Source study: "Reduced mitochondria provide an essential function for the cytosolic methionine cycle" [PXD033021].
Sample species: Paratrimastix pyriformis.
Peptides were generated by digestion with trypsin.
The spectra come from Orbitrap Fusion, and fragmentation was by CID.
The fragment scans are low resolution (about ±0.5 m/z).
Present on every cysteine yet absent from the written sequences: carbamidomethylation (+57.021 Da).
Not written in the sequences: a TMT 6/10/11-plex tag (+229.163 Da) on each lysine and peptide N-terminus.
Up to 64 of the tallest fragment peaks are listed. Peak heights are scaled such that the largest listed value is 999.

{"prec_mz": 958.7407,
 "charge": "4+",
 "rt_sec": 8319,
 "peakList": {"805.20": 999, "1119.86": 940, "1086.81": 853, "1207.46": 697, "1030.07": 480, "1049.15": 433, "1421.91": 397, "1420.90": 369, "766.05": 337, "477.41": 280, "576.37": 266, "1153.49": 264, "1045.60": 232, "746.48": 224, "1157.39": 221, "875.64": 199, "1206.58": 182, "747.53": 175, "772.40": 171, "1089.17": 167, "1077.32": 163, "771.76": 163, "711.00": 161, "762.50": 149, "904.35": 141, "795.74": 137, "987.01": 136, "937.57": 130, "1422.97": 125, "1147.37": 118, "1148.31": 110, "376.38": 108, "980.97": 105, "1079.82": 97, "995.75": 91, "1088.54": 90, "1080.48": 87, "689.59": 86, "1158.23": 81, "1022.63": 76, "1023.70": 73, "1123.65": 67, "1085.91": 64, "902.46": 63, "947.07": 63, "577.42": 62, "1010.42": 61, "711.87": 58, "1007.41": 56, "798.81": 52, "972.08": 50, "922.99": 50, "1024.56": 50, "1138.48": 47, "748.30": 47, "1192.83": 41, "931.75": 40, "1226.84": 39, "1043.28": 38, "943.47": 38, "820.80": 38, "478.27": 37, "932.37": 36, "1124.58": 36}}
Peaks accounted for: 376.38 -> y(1) +K, 477.41 -> y(2) +T, 576.37 -> y(3) +V, 689.59 -> y(4) +L, 746.48 -> y(5) +G, 875.64 -> y(6) +E, 1022.63 -> y(7) +F, 1123.65 -> y(8) +T, 1420.90 -> y(11) +PAE, 711.00 -> y(11) 2+, 1007.41 -> b(7), 902.46 -> b(11) 2+, 995.75 -> b(13) 2+ +SV, 1088.54 -> b(15) 2+ +VS, 1157.39 -> b(16) 2+ +H, 771.76 -> b(16) 3+, 1206.58 -> b(17) 2+ +V, 1079.82 -> b(15)-H2O 2+, 805.20 -> b(5) or b(17) 3+, 478.27 -> y(2) M+1, 577.42 -> y(3) M+1, 1124.58 -> y(8) M+1, 1421.91 -> y(11) M+1
Possible sequences:
1. SEDEDSDEKFYSVVSHVPAETFEGLVTK (high, 99%)
Formula: C162[13C]12H266N35[15N]3O58
Precursor error: -0.3 ppm
Matched intensity: 38%
Bonds covered: 14 of 27
Organism: Paratrimastix pyriformis
Precursor neutral mass: 3830.934 Da
Residues the ladder does not order: S1-D7, E8-Y11, S12-V13, V14-S15, P18-E20